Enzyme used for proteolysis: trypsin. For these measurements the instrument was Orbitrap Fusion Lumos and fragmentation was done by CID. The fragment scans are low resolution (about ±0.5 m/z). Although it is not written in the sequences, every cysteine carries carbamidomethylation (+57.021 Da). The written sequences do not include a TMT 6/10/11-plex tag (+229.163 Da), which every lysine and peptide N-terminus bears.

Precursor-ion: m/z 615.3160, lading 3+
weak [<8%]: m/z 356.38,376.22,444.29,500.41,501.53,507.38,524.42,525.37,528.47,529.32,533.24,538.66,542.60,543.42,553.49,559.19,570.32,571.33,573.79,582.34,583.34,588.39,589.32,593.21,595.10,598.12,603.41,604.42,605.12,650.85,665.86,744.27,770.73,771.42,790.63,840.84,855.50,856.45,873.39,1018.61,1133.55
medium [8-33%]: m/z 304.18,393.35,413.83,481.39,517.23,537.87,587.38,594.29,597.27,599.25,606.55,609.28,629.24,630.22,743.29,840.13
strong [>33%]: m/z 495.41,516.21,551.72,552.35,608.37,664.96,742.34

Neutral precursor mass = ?
Multiplying (m/z − 1.00728) by 3 gives a neutral mass of 1842.926 Da.

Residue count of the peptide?
It has 13 residues.

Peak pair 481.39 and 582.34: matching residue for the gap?
Peak-to-peak difference 100.95; matches threonine (T), residue mass 101.05.

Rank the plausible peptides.
NHTEDYILLPDER
Certainty: 0.99

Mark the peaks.
y2 at 304.18 | b5++ at 413.83 | b2 at 481.39 | b6++ at 495.41 | y4 at 516.21 | y4 M+1 at 517.23 | b7++ at 551.72 | b3 at 582.34 | b8-H2O++ at 599.25 | b8++ at 608.37 | y5 at 629.24 | y5 M+1 at 630.22 | b9++ at 664.96 | y6 at 742.34 | y6 M+1 at 743.29 | y7 at 855.50 | y7 M+1 at 856.45 | y8 at 1018.61 | y9 at 1133.55